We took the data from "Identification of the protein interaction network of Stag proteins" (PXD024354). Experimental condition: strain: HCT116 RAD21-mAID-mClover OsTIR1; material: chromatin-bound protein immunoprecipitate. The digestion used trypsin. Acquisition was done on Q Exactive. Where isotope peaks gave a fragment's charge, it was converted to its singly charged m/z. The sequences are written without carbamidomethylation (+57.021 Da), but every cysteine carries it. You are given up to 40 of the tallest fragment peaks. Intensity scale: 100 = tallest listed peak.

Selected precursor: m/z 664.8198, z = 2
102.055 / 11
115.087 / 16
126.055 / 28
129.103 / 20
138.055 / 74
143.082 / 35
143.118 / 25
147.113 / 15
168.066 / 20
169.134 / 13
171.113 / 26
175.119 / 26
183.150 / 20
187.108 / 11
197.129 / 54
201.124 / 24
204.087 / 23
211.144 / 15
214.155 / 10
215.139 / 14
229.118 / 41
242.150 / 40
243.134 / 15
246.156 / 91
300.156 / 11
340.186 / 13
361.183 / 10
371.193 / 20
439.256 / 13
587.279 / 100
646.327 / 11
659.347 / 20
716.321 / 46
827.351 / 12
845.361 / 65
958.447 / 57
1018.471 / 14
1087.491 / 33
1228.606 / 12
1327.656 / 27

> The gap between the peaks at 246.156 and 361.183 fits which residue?
Observed 115.027, residue mass 115.027, matched to aspartate (D).

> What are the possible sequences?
{"AAVELEEPEDAR": 0.99}

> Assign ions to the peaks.
* 175.119 = y1
* 246.156 = y2
* 361.183 = y3
* 587.279 = y5
* 716.321 = y6
* 845.361 = y7
* 958.447 = y8
* 1087.491 = y9
* 143.082 = b2
* 242.150 = b3
* 371.193 = b4
* 827.351 = y7-H2O
* 115.087 = a2
* 214.155 = a3
* 143.118 = internal-AV-CO
* 171.113 = internal-AV
* 201.124 = internal-VE-CO
* 215.139 = internal-EL-CO
* 229.118 = internal-VE
* 243.134 = internal-EL
* 300.156 = internal-AVE
* 102.055 = E immonium